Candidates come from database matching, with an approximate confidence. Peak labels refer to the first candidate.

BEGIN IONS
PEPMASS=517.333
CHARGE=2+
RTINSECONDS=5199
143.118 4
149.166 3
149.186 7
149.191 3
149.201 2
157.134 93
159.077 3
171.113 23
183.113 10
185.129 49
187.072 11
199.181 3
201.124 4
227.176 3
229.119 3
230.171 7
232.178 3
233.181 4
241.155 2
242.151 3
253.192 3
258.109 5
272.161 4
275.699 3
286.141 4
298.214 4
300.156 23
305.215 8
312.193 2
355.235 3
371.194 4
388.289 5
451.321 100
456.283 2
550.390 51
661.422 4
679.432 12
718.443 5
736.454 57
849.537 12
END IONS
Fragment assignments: 451.321 is y1 +K(tmtpro) | 550.390 is y2 +V | 679.432 is y3 +E | 736.454 is y4 +G | 849.537 is y5 +L | 185.129 is b2 +AI | 298.214 is b3 +L | 355.235 is b4 +G | 661.422 is y3-H2O | 718.443 is y4-H2O | 157.134 is a2 | 143.118 is LG-CO internal | 159.077 is GE-CO internal | 171.113 is LG internal | 187.072 is GE internal | 199.181 is IL-CO internal | 201.124 is EV-CO internal | 227.176 is IL internal | 229.119 is EV internal | 286.141 is GEV internal | 300.156 is LGE internal | 305.215 is whole tag
Match: AILGEVK(tmtpro) - secure
Modifications: a TMTpro tag on K7; Calculated mass: 1032.6504 Da; Share of listed intensity explained: 87%; From protein: Elongation factor 1-gamma (Eef1g, Q9D8N0); Location: 202-208; Measured neutral mass: 1032.651 Da; Residues whose order the peaks leave open: A1-I2

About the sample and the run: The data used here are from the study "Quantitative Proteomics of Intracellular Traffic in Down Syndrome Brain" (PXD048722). The origin of the sample is Mus musculus. Recorded for this sample: strain: Ts65Dn x B6C3F1 offspring; material: cerebral cortex synaptic fraction; extract: Triton-insoluble synaptic fraction. The proteins had been digested by trypsin. MS/MS acquired on Orbitrap Fusion.